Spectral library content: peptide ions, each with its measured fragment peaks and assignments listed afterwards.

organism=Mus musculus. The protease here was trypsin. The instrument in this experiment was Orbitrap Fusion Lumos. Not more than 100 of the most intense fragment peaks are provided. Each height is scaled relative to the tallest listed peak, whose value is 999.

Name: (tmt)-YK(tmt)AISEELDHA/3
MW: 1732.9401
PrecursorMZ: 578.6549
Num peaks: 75
110.071 447 imm. H
149.045 13
156.077 26
209.103 46 y2-18
225.098 33 DH-28 internal
227.114 203 y2
230.170 104 cleaved tag
236.067 26
248.181 14
253.093 63 DH internal
307.104 20
324.130 21 y3-18
342.141 46 y3
346.125 10 SEE internal
361.752 19
365.239 13 a1
366.177 12 LDH internal
375.750 33 b2(2+)
376.276 16
393.234 21 b1
397.271 26
411.268 77 b3(2+)
453.813 50
455.225 13 y4
467.810 119 b4(2+)
475.004 18
497.329 12
502.321 18 b5-18(2+)
511.326 73 b5(2+)
533.637 34
539.640 38
542.968 14
543.302 18
546.007 27
548.972 93
552.010 12
554.975 51
561.850 62
566.842 18 b6-18(2+)
572.651 147 p-18(3+)
575.848 203 b6(2+)
626.371 134
631.363 11 b7-18(2+)
635.606 11
639.869 22
640.369 475 b7(2+)
682.914 35
696.416 10
696.911 129 b8(2+)
705.424 31
718.432 35
743.890 11
744.392 18
745.418 34 b9-18(2+)
753.398 12
753.922 26
754.424 999 b9(2+)
777.487 15
779.909 23
780.496 11
781.414 19
788.415 18
788.915 33
790.420 36
800.342 16 y7
821.528 13 b3
934.612 16 b4
1115.613 13
1122.604 16
1124.612 12
1150.686 10 b6
1278.678 10
1349.713 23
1350.713 46
1352.723 39
Assignment confidence: secure

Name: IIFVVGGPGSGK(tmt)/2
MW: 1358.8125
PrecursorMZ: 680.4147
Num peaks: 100
101.071 22
102.055 23
110.071 30
120.081 105 imm. F
133.086 20
136.076 27
171.149 18
173.128 19
175.119 20
178.325 78
187.144 100
197.128 39
198.087 20
199.180 201 a2
201.123 36
212.103 24 GGP internal
213.160 17
215.139 97
219.149 170 FV-28 internal
227.066 41
227.175 401 b2
230.170 245 cleaved tag
233.128 46
233.165 21 IF-28 internal
235.071 24
240.098 20
241.082 51
247.144 106 FV internal
248.181 27
259.093 21
261.160 59 IF internal
279.166 35
285.119 22
293.163 139
302.171 22
313.244 19
317.202 18
326.244 21
328.700 24
329.223 90
337.705 105
339.167 24
346.213 62 FVV internal
352.184 51
353.183 22
360.228 95 IFV internal
360.698 275
361.186 19
366.216 45 y6(2+)
374.225 23
374.244 443 b3
374.695 102
376.276 158 y1
403.234 20 FVVG internal
417.249 21
428.291 19
431.237 23
431.302 22
433.297 182 y2
444.261 24 y8(2+)
445.318 66 a4
457.245 33
459.297 44 IFVV internal
460.272 47
464.242 31
472.756 57
473.312 89 b4
474.272 24
481.761 83
488.267 907
488.323 21
505.319 35
515.300 43
520.329 94 y3
570.381 22
577.351 82 y4
585.286 19
585.320 58
631.320 22
649.806 21
656.421 17
671.410 19 p-18(2+)
674.403 526 y5
720.388 160
731.353 18
731.425 342 y6
748.383 619
770.437 34 y7-18
788.446 999 y7
833.472 92
861.466 188
869.504 17 y8-18
887.514 540 y8
892.464 18
918.483 21
934.517 17
944.503 226
962.514 117
986.583 92 y9
1133.652 55 y10
Assignment confidence: secure

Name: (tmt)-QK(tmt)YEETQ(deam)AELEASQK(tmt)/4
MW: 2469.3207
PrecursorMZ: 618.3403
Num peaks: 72
102.055 68 imm. E
155.081 11
159.076 12 AS internal
173.092 14 Q(deam)A-28 internal
183.076 16
197.128 17
201.087 33 Q(deam)A internal
215.139 28 EL-28 internal
216.098 15 SQ internal
230.170 68 cleaved tag
243.134 51 EL internal
243.665 19
244.157 33 y2-17(2+)
252.671 15 y2(2+)
264.155 13
278.668 13
287.674 24 y3-17(2+)
296.187 19 y3(2+)
322.700 11 y4-18(2+)
358.247 10 b2(2+)
376.276 330 y1
407.560 11
439.779 15 b3(2+)
450.243 17
479.926 13
487.308 67 y2-17
504.301 38 b4(2+)
504.335 127 y2
504.795 33
505.318 55
554.824 12
568.821 69 b5(2+)
569.317 74
573.356 13 y3-18
574.340 22 y3-17
591.366 219 y3
592.351 116
604.022 28
605.347 12
605.843 13
610.340 31 b6-18(2+)
610.836 38 b6-17(2+)
612.681 16
628.350 20
644.393 24 y4-18
645.378 23 y4-17
661.854 16
662.404 135 y4
663.390 82
669.869 85
674.861 45 b7-18(2+)
683.367 27
683.867 470 b7(2+)
705.388 39
710.380 19 b8-18(2+)
718.885 28
719.385 488 b8(2+)
769.909 116
773.435 27 y5-18
774.422 22 y5-17
774.901 30 b9-18(2+)
783.406 49
783.906 999 b9(2+)
791.445 55 y5
792.433 48
817.446 11
826.452 17
831.443 17 b10-18(2+)
840.448 174 b10(2+)
895.964 12 b11-18(2+)
904.530 10 y6
904.969 98 b11(2+)
Assignment confidence: probable

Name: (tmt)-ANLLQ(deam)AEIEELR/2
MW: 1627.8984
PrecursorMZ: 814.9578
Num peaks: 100
102.055 66 imm. E
112.087 24 imm. R-17
116.071 35
120.081 43
156.113 43
157.108 21 y1-18
158.092 117 y1-17
169.134 23
173.150 25
175.119 533 y1
176.160 37
178.326 41
186.153 23
188.160 56
197.129 38
200.139 26 NL-28 internal
201.087 69 Q(deam)A internal
215.139 51 LQ(deam)-28 internal
225.124 23
228.134 27 NL internal
230.170 688 cleaved tag
241.082 27 EE-18 internal
243.134 93 LQ(deam) internal
259.093 67 EE internal
271.177 154 y2-17
273.213 276 a1
288.203 849 y2
301.208 381 b1
312.119 21 Q(deam)AE-18 internal
314.171 41 LQ(deam)A internal
318.234 58
321.213 48
330.130 45 Q(deam)AE internal
341.219 22 NLL internal
343.255 25
344.250 26
354.166 29 EIE-18 internal
372.177 71 EIE internal
376.276 72
382.209 58
385.735 125
387.256 96 a2
399.236 24 y3-18
400.220 41 y3-17
415.251 542 b2
416.235 45
417.246 290 y3
421.253 143
443.214 49 LQ(deam)AE internal
485.775 84
500.340 321 a3
511.252 25
523.345 43
528.335 565 b3
529.263 31 y4-17
542.317 42
546.289 78 y4
572.257 34
613.424 79 a4
641.419 478 b4
642.346 39 y5-17
659.373 379 y5
670.343 27
742.468 88 a5
759.447 26
770.409 30 y6-18
770.462 709 b5
788.416 98 y6
793.946 38
805.953 151 p-18(2+)
806.445 353 p-17(2+)
840.431 31
841.499 438 b6
859.453 528 y7
942.547 107 a7
953.516 53 b7-17
970.542 999 b7
988.496 375 y8
1055.631 35 a8
1083.626 250 b8
1101.579 429 y9
1111.563 35
1184.674 24 a9
1212.668 285 b9
1214.664 215 y10
1224.647 25
1294.653 23
1311.680 66 y11-17
1313.716 38 a10
1323.700 21 b10-18
1328.707 418 y11
1339.674 21
1341.710 306 b10
1399.743 265
1453.758 78
1456.766 49
1470.780 516
1471.781 746
1473.790 314
1474.788 367
Assignment confidence: secure